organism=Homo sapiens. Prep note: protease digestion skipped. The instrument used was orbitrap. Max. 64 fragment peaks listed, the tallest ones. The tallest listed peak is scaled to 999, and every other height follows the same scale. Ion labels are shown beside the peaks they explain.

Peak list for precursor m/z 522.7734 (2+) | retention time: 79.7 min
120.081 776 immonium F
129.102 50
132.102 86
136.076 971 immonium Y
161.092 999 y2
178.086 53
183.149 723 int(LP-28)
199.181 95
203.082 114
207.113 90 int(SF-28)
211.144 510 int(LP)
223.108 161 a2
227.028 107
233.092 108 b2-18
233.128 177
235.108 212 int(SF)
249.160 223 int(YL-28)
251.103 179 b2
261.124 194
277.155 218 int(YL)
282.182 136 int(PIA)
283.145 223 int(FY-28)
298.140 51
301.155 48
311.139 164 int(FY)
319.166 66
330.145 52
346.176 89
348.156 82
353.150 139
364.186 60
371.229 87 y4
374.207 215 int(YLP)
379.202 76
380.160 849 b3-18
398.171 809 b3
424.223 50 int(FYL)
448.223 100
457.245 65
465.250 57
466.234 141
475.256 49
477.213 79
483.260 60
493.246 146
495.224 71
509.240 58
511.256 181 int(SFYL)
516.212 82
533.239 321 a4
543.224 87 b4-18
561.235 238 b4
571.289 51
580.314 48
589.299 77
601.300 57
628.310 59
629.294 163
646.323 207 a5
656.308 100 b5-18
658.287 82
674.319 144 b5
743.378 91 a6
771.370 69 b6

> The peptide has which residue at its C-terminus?
A = alanine.

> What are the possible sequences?
  YSFYLPIAA	99%

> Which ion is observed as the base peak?
It is y2 at m/z 161.092: the last 2 residues (AA), charge 1+.

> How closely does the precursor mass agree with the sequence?
The calculated value is m/z 522.7737, and the resulting error is -0.5 ppm.